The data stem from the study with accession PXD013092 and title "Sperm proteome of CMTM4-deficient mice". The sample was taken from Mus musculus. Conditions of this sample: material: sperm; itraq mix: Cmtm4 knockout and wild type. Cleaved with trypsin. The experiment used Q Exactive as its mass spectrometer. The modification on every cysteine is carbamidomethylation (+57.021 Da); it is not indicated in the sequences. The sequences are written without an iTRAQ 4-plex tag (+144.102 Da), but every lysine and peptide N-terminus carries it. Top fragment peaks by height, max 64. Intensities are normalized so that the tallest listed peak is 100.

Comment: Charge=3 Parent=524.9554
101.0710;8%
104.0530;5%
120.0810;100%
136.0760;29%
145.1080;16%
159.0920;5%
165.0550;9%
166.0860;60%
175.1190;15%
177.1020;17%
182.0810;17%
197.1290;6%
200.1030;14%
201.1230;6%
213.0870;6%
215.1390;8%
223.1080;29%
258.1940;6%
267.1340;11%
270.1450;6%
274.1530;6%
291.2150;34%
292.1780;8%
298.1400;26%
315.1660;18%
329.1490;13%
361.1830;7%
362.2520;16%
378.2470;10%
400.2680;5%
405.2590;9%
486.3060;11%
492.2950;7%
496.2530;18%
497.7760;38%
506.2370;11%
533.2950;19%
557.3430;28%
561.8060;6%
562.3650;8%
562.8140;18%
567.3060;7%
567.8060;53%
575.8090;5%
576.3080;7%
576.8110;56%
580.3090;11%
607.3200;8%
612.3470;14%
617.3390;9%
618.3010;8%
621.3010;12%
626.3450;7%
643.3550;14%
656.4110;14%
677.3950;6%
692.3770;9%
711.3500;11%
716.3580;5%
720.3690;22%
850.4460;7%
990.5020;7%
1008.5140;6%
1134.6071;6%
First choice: FISDKDASVVGF (very high)
Formula: C67[13C]6H113N15[15N]2O21 | Precursor mass error: +0.3 ppm | Matched intensity: 43% | From protein: Protein disulfide-isomerase A3 (Pdia3, P27773) | Location: 148-159 | Taxon: Mus musculus | Precursor neutral mass: 1571.844 Da | Order not fixed by the main ion series: K5-D6
Matched peaks: 166.0860 [y1] | 223.1080 [y2] | 292.1780 [b1] | 405.2590 [b2] | 492.2950 [b3] | 607.3200 [b4] | 497.7760 [b6(2+)] | 533.2950 [b7(2+)] | 576.8110 [b8(2+)] | 626.3450 [b9(2+)] | 1134.6071 [b8-H2O] | 567.8060 [b8-H2O(2+)] | 617.3390 [b9-H2O(2+)] | 201.1230 [int(IS)] | 120.0810 [Imm-F] | 145.1080 [tag ion]